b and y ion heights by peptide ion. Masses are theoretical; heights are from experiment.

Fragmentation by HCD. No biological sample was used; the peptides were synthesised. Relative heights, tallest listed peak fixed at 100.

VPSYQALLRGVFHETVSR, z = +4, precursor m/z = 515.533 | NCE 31
(175.119,4) <y1>
(197.128,6) <b2>
(262.151,5) <y2>
(361.219,7) <y3>
(364.688,19) <y6 2+>
(438.222,9) <y7 2+>
(462.267,36) <y4>
(495.616,5) <y13 3+>
(516.267,7) <y9 2+>
(533.288,5) <b14 3+>
(538.302,12) <y14 3+>
(543.309,15) <b10 2+>
(591.310,39) <y5>
(592.657,57) <y15 3+>
(594.318,7) <y10 2+>
(621.667,100) <y16 3+>
(650.860,14) <y11 2+>
(654.018,89) <y17 3+>
(707.402,18) <y12 2+>
(728.369,7) <y6>
(742.920,67) <y13 2+>
(799.428,5) <b14 2+>
(806.950,59) <y14 2+>
(875.437,6) <y7>
(888.481,23) <y15 2+>
(931.997,34) <y16 2+>
(1085.610,5) <b10>

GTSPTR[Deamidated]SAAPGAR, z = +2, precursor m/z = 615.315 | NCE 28
(159.076,2) <b2>
(175.119,3) <y1>
(246.108,1) <b3>
(303.178,2) <y3>
(393.714,2) <y8 2+>
(400.230,50) <y4>
(444.238,3) <y9 2+>
(471.267,51) <y5>
(492.765,100) <y10 2+>
(528.259,7) <b12 2+>
(536.281,32) <y11 2+>
(542.305,23) <y6>
(601.294,2) <b6>
(629.337,74) <y7>
(786.422,10) <y8>
(830.400,1) <b9>
(887.469,7) <y9>
(984.522,13) <y10>
(1071.554,2) <y11>

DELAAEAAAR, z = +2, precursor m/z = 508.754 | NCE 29
(175.119,4) <y1>
(245.077,87) <b2>
(246.156,4) <y2>
(317.193,6) <y3>
(358.161,32) <b3>
(386.719,5) <y8 2+>
(388.230,17) <y4>
(429.198,8) <b4>
(500.235,3) <b5>
(517.273,31) <y5>
(588.310,78) <y6>
(659.347,100) <y7>
(772.431,41) <y8>

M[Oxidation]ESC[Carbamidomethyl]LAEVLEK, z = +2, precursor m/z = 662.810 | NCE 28
(147.113,14) <y1>
(276.155,14) <y2>
(277.085,57) <b2>
(364.117,17) <b3>
(389.239,28) <y3>
(488.308,21) <y4>
(524.148,5) <b4>
(524.771,5) <y9 2+>
(617.350,26) <y5>
(688.388,52) <y6>
(801.472,29) <y7>
(936.380,5) <b8>
(961.502,40) <y8>
(1048.534,100) <y9>
(1177.577,8) <y10>
(1178.507,5) <b10>

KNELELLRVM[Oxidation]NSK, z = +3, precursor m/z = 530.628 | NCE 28
(147.113,4) <y1>
(234.145,3) <y2>
(243.145,2) <b2>
(348.188,1) <y3>
(372.188,2) <b3>
(488.784,9) <y8 2+>
(495.223,2) <y4>
(498.795,1) <b8 2+>
(553.305,7) <y9 2+>
(594.292,2) <y5>
(609.847,15) <y10 2+>
(614.314,3) <b5>
(621.847,2) <b10 2+>
(674.369,27) <y11 2+>
(678.869,5) <b11 2+>
(722.385,9) <b12 2+>
(727.398,2) <b6>
(731.390,100) <y12 2+>
(750.393,2) <y6>
(863.477,1) <y7>
(976.561,2) <y8>
(1105.603,3) <y9>
(1218.688,1) <y10>

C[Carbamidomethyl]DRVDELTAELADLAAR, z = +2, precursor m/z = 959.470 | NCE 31
(175.119,27) <y1>
(317.193,5) <y3>
(430.277,100) <y4>
(432.166,7) <b3>
(595.261,8) <b10 2+>
(646.261,54) <b5>
(729.425,25) <y7>
(744.835,5) <b13 2+>
(775.304,17) <b6>
(821.942,70) <y15 2+>
(888.388,4) <b7>
(929.505,8) <y9>
(1030.553,13) <y10>
(1143.637,18) <y11>
(1189.515,20) <b10>
(1272.679,39) <y12>
(1387.706,15) <y13>
(1486.775,8) <y14>
(1488.663,57) <b13>

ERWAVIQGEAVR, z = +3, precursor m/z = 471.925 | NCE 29
(175.119,9) <y1>
(272.137,2) <b4 2+>
(274.187,4) <y2>
(286.151,2) <b2>
(321.672,5) <b5 2+>
(330.177,2) <y6 2+>
(345.224,12) <y3>
(378.214,2) <b6 2+>
(386.719,2) <y7 2+>
(472.230,2) <b3>
(474.267,6) <y4>
(531.289,69) <y5>
(543.267,24) <b4>
(642.336,100) <b5>
(659.347,47) <y6>
(755.420,25) <b6>
(772.431,8) <y7>
(883.478,2) <b7>

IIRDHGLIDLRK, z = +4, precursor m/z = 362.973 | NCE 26
(147.113,8) <y1>
(208.653,100) <y3 2+>
(227.175,2) <b2>
(253.169,12) <y6 3+>
(266.166,1) <y4 2+>
(303.214,13) <y2>
(317.863,3) <y8 3+>
(318.185,9) <b5 2+>
(322.708,4) <y5 2+>
(346.696,45) <b6 2+>
(379.250,2) <y6 2+>
(403.238,37) <b7 2+>
(407.761,10) <y7 2+>
(408.239,7) <y10 3+>
(416.298,21) <y3>
(434.926,3) <b11 3+>
(445.933,35) <y11 3+>
(459.780,4) <b8 2+>
(476.290,2) <y8 2+>
(498.303,6) <b4>
(517.293,31) <b9 2+>
(531.325,25) <y4>
(635.362,5) <b5>
(644.409,18) <y5>
(692.384,18) <b6>
(757.493,3) <y6>
(805.468,7) <b7>
(814.515,2) <y7>

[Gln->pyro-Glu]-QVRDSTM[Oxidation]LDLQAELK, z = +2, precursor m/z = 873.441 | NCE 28
(147.113,63) <y1>
(260.197,96) <y2>
(389.239,29) <y3>
(460.277,56) <y4>
(482.236,12) <b4>
(523.235,35) <b9 2+>
(579.777,34) <b10 2+>
(670.315,9) <b6>
(679.324,66) <b12 2+>
(701.419,57) <y6>
(817.351,13) <b7>
(930.435,27) <b8>
(1045.462,100) <b9>
(1158.546,47) <b10>
(1264.645,9) <y11>
(1286.604,37) <b11>
(1357.642,13) <b12>
(1486.684,66) <b13>
(1599.768,24) <b14>

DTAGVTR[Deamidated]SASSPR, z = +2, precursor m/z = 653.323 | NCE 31
(175.119,3) <y1>
(217.082,18) <b2>
(272.172,18) <y2>
(288.119,9) <b3>
(345.140,68) <b4>
(359.204,16) <y3>
(431.723,8) <y8 2+>
(444.209,24) <b5>
(446.236,23) <y4>
(481.257,2) <y9 2+>
(509.767,1) <y10 2+>
(517.273,26) <y5>
(545.257,10) <b6>
(604.305,84) <y6>
(761.390,29) <y7>
(862.438,100) <y8>
(961.506,11) <y9>
(1018.528,31) <y10>
(1089.565,10) <y11>

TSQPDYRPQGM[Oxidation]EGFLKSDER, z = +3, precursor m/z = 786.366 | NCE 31
(175.119,6) <y1>
(189.087,7) <b2>
(304.162,37) <y2>
(317.146,3) <b3>
(476.248,3) <y8 2+>
(506.221,3) <y4>
(634.315,5) <y5>
(755.354,4) <y13 2+>
(833.404,4) <y14 2+>
(848.390,2) <b7>
(914.936,32) <y15 2+>
(951.489,3) <y8>
(972.449,5) <y16 2+>
(1020.976,100) <y17 2+>
(1027.468,9) <b18 2+>
(1085.005,4) <y18 2+>

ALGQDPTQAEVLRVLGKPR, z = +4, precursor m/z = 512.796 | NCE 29
(175.119,1) <y1>
(185.128,36) <b2>
(242.150,4) <b3>
(272.172,1) <y2>
(370.208,1) <b4>
(413.275,8) <y7 2+>
(457.288,11) <y4>
(469.817,9) <y8 2+>
(485.235,11) <b5>
(519.351,30) <y9 2+>
(521.982,53) <y14 3+>
(560.325,22) <y15 3+>
(570.372,5) <y5>
(582.288,2) <b6>
(583.872,44) <y10 2+>
(619.391,98) <y11 2+>
(622.018,14) <y17 3+>
(659.713,1) <y18 3+>
(669.441,1) <y6>
(683.420,50) <y12 2+>
(733.944,17) <y13 2+>
(782.470,100) <y14 2+>
(811.394,5) <b8>
(839.984,75) <y15 2+>

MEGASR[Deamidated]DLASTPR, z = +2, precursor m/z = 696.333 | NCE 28
(261.090,44) <b2>
(272.172,51) <y2>
(318.112,41) <b3>
(373.219,23) <y3>
(389.149,23) <b4>
(460.251,43) <y4>
(531.289,58) <y5>
(644.373,23) <y6>
(759.400,100) <y7>
(916.485,22) <y8>
(1003.517,48) <y9>
(1074.554,9) <y10>
(1131.575,55) <y11>